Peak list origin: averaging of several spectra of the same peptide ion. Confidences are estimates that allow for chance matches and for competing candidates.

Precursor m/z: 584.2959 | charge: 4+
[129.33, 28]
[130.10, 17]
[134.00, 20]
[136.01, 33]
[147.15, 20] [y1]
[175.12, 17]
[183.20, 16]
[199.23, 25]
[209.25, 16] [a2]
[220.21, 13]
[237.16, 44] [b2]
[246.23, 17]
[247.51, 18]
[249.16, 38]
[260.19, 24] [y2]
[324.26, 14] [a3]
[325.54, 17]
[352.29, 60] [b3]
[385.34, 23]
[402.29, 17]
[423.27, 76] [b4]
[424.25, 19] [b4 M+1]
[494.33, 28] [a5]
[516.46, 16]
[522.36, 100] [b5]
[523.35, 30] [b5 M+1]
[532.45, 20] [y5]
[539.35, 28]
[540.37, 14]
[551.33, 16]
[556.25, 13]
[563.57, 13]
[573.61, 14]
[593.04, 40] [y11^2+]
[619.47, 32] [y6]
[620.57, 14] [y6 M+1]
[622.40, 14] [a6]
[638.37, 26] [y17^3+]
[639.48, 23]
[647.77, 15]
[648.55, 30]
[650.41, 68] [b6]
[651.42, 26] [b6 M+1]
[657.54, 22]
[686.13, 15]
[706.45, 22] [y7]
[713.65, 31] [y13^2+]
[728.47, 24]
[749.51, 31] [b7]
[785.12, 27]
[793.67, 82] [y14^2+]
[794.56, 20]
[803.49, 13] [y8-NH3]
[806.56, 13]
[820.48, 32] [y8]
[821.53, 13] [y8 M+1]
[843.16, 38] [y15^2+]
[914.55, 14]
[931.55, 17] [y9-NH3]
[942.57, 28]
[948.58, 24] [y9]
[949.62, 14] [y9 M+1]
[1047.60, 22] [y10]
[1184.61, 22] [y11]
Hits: {"VHDAVQVC[+57.0215]LQHVQNSSSNALK": 0.99}
PTMs: carbamidomethylation on C8; Theoretical neutral mass: 2333.1546 Da; Matched intensity: 62%; Bond coverage: 16 of 20; Residues the ladder does not order: V1-H2, L9-Q10, S17-A19

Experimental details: The specimen is from Zea mays. Fragmentation technique: HCD. MS2 resolution: low (0.5 m/z tolerance).